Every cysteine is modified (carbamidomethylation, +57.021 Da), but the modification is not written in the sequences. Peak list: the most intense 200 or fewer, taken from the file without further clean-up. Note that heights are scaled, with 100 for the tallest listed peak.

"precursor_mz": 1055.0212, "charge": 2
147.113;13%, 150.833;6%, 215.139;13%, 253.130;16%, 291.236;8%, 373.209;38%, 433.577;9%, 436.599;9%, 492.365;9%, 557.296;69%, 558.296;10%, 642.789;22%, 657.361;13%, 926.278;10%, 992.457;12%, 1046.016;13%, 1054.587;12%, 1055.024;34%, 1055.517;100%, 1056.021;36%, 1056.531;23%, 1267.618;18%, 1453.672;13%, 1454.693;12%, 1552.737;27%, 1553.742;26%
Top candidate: [Gln->pyro-Glu]-QIIEDQSGHYIWVPSPEK
Match confidence: very likely
PTMs: cyclisation to pyroglutamate on the N-terminus; Molecular formula: C97H141N23O30; Share of listed intensity explained: 46%; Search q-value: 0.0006; Protein match: Disks large homolog 3 (Dlg3, P70175); Position in protein: 831-848; Precursor neutral mass: 2108.028 Da; Order taken from the database: Q1-I11, P14-S15, P16-E17
Identified fragments: {"147.11": "y1", "373.21": "y3", "557.30": "y5", "558.30": "y5 isotope", "1046.02": "p-18^2", "1055.02": "p^2", "1267.62": "b11", "1453.67": "b12", "1552.74": "b13", "1553.74": "b13 isotope"}

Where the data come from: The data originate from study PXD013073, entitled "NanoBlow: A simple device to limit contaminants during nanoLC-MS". Biological source: Mus musculus. Recorded for this sample: material: brain tryptic digest; dose: 100 ng peptide injected. Peptides were generated by digestion with trypsin. Tandem mass spectra were obtained on Q Exactive by means of HCD fragmentation.